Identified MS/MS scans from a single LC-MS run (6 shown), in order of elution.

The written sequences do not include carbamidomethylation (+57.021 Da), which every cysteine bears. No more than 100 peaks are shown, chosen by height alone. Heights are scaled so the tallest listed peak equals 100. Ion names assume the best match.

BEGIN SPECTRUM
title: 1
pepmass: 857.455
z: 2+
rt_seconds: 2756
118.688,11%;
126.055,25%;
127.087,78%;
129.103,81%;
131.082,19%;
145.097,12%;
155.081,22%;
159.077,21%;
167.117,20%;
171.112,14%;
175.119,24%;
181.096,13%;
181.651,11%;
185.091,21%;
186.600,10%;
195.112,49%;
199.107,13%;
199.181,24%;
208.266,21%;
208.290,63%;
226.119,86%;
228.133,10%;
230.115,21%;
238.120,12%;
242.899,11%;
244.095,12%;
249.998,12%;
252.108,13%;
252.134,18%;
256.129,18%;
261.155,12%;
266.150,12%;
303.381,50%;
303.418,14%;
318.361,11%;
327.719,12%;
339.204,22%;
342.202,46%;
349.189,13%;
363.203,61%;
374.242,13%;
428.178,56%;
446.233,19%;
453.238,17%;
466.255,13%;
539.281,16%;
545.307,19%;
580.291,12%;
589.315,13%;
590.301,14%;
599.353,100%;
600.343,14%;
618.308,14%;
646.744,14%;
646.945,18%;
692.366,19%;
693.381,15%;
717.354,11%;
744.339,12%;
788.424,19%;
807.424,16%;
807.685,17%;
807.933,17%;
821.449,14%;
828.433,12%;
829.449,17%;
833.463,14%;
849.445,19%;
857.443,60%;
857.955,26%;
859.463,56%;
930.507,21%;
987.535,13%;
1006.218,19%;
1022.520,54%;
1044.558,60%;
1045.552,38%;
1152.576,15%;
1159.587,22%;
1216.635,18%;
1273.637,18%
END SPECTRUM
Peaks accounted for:
m/z 175.12: y1
m/z 545.31: y5
m/z 788.42: y7
m/z 859.46: y8
m/z 1022.52: y9
m/z 1159.59: y10
m/z 580.29: y10^2+
m/z 1273.64: y11
m/z 342.20: b3
m/z 692.37: b6
m/z 1152.58: b10-NH3
m/z 199.18: a2
Best hit: LIDVNHYAKDEVAAR - 99%
Modifications: none
Bond coverage: 8 of 14
Precursor neutral mass: 1712.895 Da

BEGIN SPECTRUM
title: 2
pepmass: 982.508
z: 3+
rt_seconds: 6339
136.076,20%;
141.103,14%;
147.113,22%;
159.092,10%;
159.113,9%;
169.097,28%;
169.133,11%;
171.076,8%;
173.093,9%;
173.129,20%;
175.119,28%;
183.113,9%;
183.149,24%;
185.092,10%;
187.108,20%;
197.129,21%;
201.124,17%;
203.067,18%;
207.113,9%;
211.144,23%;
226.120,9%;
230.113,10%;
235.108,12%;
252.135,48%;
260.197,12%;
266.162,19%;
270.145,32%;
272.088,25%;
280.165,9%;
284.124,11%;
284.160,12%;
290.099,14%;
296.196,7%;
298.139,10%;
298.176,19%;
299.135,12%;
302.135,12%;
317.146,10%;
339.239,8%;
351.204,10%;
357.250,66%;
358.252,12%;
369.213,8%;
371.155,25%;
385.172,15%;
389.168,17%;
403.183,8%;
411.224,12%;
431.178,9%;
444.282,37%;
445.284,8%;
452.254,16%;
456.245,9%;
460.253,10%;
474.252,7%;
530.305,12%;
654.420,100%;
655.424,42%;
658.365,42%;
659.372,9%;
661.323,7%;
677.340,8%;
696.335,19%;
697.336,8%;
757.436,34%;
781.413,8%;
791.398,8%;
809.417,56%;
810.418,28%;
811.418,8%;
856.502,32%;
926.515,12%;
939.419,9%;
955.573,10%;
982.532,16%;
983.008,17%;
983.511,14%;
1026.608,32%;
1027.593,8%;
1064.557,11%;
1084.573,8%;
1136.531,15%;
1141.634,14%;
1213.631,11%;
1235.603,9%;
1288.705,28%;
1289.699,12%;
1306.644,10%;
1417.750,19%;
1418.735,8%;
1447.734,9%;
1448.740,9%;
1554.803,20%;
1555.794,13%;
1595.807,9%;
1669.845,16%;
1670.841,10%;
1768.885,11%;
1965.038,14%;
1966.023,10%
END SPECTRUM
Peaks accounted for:
m/z 175.12: y1
m/z 530.31: y6
m/z 658.37: y8
m/z 757.44: y9
m/z 856.50: y10
m/z 955.57: y11
m/z 1026.61: y12
m/z 1141.63: y13
m/z 1288.71: y14
m/z 1417.75: y15
m/z 1554.80: y16
m/z 1669.85: y17
m/z 1768.89: y18
m/z 1965.04: y20
m/z 1064.56: y21^2+
m/z 187.11: b2
m/z 302.14: b3
m/z 389.17: b4
m/z 169.10: b2-H2O
m/z 284.12: b3-H2O
m/z 371.16: b4-H2O
m/z 159.11: a2
m/z 272.09: int SDS-H2O
m/z 290.10: int SDS
m/z 296.20: int PVV
m/z 299.14: int STQ-H2O
m/z 317.15: int STQ
m/z 403.18: int SDSI
m/z 411.22: int PVVD
m/z 136.08: immonium Y
m/z 659.37: y8 13C
m/z 1289.70: y14 13C
m/z 1555.79: y16 13C
m/z 1670.84: y17 13C
Best hit: VSDSISTQYPVVDHEFDAVVVGAGGAGLR - 99%
Modifications: none
Bond coverage: 18 of 28
Precursor neutral mass: 2944.502 Da

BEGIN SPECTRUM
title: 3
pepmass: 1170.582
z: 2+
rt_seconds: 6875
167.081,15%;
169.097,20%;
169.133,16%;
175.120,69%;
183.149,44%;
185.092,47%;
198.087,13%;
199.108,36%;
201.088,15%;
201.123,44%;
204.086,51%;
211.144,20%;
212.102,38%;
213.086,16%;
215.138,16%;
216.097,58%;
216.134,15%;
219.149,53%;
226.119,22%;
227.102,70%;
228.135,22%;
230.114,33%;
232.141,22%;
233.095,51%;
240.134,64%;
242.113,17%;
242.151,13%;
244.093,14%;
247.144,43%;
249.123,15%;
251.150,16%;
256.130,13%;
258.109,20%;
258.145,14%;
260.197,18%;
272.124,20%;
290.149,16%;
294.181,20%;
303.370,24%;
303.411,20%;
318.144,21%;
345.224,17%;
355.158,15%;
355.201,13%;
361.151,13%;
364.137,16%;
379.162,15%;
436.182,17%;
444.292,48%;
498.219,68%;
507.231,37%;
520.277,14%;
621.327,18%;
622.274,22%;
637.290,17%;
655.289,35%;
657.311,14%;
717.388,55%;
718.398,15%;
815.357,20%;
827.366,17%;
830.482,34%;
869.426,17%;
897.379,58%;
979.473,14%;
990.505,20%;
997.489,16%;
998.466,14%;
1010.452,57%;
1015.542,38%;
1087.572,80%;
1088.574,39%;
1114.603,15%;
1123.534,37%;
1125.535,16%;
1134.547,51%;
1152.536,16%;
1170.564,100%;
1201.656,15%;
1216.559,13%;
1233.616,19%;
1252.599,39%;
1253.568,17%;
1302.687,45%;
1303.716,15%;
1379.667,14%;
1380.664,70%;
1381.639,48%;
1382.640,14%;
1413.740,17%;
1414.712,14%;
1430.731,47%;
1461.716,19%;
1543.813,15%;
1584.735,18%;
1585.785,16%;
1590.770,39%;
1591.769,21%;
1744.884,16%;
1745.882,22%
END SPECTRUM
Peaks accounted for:
m/z 520.28: y5
m/z 621.33: y6
m/z 869.43: y8
m/z 997.49: y9
m/z 1134.55: y10
m/z 1233.62: y11
m/z 1461.72: y13
m/z 216.10: b2
m/z 379.16: b3
m/z 216.13: y2-H2O
m/z 979.47: y9-H2O
m/z 198.09: b2-H2O
m/z 361.15: b3-H2O
m/z 1170.56: p^2+
Best hit: NTYSQTALDIVHQFTTSQASK - 90%
Modifications: none
Bond coverage: 9 of 20
Precursor neutral mass: 2339.149 Da

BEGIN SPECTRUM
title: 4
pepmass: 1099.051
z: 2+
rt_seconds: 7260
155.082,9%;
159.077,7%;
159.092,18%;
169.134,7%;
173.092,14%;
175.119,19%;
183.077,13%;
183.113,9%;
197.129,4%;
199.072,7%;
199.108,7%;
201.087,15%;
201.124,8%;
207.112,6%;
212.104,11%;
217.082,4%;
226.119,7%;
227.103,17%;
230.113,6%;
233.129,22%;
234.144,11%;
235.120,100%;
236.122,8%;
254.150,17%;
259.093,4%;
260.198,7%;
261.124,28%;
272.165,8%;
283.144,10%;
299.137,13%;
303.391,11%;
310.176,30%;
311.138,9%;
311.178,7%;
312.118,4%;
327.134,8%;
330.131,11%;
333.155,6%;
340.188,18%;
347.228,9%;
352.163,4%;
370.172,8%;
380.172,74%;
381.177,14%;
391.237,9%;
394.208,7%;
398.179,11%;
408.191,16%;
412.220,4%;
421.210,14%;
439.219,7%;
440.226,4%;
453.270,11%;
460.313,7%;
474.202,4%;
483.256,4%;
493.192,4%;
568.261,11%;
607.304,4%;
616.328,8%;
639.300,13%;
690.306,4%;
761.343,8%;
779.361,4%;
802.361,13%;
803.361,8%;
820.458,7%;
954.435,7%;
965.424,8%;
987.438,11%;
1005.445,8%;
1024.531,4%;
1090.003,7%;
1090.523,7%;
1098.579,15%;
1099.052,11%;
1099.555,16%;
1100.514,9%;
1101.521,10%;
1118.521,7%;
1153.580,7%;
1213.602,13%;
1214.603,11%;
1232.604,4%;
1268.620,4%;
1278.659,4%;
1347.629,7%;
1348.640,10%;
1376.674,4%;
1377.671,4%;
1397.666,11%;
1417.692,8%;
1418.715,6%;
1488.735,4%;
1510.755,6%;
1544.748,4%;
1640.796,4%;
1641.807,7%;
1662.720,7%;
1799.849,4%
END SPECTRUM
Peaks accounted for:
m/z 260.20: y2
m/z 391.24: y3
m/z 820.46: y8
m/z 1024.53: y10
m/z 1153.58: y11
m/z 1268.62: y12
m/z 1397.67: y13
m/z 1510.76: y14
m/z 201.12: b2
m/z 272.17: b3
m/z 183.11: b2-H2O
m/z 254.15: b3-H2O
m/z 412.22: b5-H2O
m/z 483.26: b6-H2O
m/z 1090.52: p-NH3^2+
m/z 1099.05: p^2+
m/z 159.09: immonium W
m/z 1099.56: p^2+ 13C
Best hit: LSAASAWLEDEGFGATTVMLK - 90%
Modifications: none
Bond coverage: 10 of 20
Precursor neutral mass: 2196.087 Da
Another precursor seems to contribute: HPYFYAPELLYYAEEYK (2+), giving b2 235.12, y2 310.18, y3 439.22, y4 568.26, y5 639.30, y6 802.36, y7 965.42, b8 1005.45, y11 1417.69, y12 1488.74

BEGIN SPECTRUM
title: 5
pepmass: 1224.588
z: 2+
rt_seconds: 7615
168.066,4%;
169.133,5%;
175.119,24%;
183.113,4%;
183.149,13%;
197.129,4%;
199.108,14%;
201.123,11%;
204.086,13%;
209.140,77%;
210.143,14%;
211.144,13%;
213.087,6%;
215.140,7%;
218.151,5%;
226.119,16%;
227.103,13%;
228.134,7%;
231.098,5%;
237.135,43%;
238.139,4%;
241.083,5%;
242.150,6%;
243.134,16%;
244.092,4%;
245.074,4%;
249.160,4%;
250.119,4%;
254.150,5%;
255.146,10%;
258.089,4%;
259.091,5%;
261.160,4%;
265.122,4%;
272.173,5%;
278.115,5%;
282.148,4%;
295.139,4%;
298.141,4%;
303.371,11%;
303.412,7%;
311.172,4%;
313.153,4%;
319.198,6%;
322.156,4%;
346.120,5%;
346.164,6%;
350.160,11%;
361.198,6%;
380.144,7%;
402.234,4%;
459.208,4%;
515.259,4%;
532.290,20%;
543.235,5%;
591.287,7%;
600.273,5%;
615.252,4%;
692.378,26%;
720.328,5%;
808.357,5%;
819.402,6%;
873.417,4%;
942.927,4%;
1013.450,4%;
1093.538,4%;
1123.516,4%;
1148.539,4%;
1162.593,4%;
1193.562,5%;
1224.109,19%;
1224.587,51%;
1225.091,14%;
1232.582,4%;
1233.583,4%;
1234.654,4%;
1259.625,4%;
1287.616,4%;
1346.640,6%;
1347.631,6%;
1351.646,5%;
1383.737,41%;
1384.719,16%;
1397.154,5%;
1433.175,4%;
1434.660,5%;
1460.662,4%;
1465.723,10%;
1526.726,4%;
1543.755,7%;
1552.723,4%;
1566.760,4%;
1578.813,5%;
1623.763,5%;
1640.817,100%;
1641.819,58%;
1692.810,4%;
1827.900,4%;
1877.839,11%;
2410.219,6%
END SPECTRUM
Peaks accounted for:
m/z 175.12: y1
m/z 361.20: y2
m/z 591.29: y4
m/z 720.33: y5
m/z 819.40: y6
m/z 1383.74: y12
m/z 692.38: y12^2+
m/z 1543.76: y13
m/z 1640.82: y14
m/z 243.13: b2
m/z 459.21: b4
m/z 808.36: b6
m/z 1526.73: y13-NH3
m/z 1623.76: y14-NH3
m/z 215.14: a2
m/z 1224.59: p^2+
m/z 282.15: int PPS
m/z 380.14: int TDY
m/z 1225.09: p^2+ 13C
m/z 1641.82: y14 13C
Best hit: IETDYWPCPPSLAVVETEWR - 99%
Modifications: only the fixed ones
Bond coverage: 10 of 19
Precursor neutral mass: 2447.161 Da

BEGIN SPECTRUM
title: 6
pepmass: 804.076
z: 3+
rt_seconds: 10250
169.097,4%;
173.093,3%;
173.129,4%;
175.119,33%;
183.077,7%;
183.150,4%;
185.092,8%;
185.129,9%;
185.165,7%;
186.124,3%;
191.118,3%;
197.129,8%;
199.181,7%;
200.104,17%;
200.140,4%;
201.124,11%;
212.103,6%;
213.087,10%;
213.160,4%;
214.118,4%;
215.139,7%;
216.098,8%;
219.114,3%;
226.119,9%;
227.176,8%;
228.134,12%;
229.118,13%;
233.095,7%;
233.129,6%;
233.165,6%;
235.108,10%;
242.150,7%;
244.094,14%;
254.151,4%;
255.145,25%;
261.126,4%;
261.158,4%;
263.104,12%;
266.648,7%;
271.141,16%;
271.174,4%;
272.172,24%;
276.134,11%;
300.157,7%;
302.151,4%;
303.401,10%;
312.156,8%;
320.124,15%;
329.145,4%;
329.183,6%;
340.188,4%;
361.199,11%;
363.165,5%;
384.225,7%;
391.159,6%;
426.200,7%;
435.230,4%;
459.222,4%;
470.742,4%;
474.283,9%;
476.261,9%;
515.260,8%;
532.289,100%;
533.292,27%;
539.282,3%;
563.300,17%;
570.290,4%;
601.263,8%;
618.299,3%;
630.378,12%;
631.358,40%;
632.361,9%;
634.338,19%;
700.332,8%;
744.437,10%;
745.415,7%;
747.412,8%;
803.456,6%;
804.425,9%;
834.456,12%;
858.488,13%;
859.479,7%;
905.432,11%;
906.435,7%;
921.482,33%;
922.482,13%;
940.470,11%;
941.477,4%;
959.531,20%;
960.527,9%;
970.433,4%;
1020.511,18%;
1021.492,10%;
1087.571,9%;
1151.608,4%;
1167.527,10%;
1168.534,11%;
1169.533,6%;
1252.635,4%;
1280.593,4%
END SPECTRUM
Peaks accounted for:
m/z 175.12: y1
m/z 476.26: y4
m/z 563.30: y5
m/z 634.34: y6
m/z 747.41: y7
m/z 834.46: y8
m/z 921.48: y9
m/z 1151.61: y11
m/z 1252.64: y12
m/z 435.23: b8^2+
m/z 940.47: b9
m/z 470.74: b9^2+
m/z 271.17: y2-NH3
m/z 618.30: y12-NH3^2+
m/z 922.48: y9 13C
m/z 941.48: b9 13C
Best hit: GSEKPLEQAFATMVSSLASGMIR - 99%
Modifications: none
Bond coverage: 11 of 22
Precursor neutral mass: 2409.206 Da
Another precursor seems to contribute: FDGALNVDLTEFQTNLVPYPR (3+), giving b2 263.10, y2 272.17, b3 320.12, b4 391.16, y4 532.29, y5 631.36, y7 858.49, y8 959.53

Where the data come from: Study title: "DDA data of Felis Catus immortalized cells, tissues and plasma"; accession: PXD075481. In terms of species, the sample is from Felis catus. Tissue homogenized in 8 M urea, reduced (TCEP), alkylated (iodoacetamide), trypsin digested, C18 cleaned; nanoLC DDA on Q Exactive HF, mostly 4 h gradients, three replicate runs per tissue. The sample: material: brain tissue; health: healthy. Digestion: trypsin. Instrument: Q Exactive HF, HCD.